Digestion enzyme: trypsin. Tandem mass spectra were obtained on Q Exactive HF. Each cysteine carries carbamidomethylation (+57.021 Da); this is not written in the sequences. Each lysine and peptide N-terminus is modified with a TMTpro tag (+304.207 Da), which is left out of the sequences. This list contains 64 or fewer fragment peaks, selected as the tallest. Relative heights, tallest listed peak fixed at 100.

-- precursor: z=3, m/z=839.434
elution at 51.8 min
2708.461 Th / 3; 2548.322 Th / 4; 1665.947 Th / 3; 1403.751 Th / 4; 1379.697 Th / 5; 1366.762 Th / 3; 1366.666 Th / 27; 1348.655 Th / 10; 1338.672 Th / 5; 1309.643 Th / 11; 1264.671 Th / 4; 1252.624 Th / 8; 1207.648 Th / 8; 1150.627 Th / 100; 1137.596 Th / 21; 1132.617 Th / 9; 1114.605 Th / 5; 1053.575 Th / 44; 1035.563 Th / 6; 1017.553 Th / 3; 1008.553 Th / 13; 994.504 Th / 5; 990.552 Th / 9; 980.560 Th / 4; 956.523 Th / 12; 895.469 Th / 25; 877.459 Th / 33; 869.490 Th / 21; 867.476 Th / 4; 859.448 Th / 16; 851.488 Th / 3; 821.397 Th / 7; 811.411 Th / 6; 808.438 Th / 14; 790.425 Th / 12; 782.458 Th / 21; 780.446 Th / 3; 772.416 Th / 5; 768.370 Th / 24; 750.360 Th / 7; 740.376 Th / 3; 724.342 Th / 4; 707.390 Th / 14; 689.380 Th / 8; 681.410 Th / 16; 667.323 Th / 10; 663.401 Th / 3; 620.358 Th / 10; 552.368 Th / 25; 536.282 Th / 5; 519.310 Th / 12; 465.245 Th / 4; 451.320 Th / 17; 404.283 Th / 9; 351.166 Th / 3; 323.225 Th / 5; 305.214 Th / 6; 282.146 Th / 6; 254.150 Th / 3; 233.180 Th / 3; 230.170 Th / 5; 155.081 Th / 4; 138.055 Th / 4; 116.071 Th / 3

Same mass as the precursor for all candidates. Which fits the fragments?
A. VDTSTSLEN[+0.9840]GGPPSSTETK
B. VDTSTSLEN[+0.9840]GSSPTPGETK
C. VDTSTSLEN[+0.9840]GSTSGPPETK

Chosen: A (VDTSTSLEN[+0.9840]GGPPSSTETK). The b and y ion matches total 23 for A, 17 for B and 17 for C.

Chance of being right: 0.99
Assignments: 1150.627 = y8, 1053.575 = y7, 877.459 = b6-H2O, 1366.666 = b11, 552.368 = y2, 895.469 = b6, 1137.596 = b8, 782.458 = y4, 869.490 = y5, 451.320 = y1, 681.410 = y3, 808.438 = b5, 707.390 = b4, 1008.553 = b7, 956.523 = y6, 519.310 = b2, 790.425 = b5-H2O, 1309.643 = b10, 1348.655 = b11-H2O, 620.358 = b3, 1132.617 = y8-H2O, 404.283 = b1, 990.552 = b7-H2O, 1252.624 = b9, 689.380 = b4-H2O, 1207.648 = y9, 1035.563 = y7-H2O, 811.411 = y13++, 305.214 = whole tag, 282.146 = internal PPS, 1338.672 = a11, 1379.697 = y11, 155.081 = internal GP, 1264.671 = y10, 867.476 = a6, 980.560 = a7, 663.401 = y3-H2O, 780.446 = a5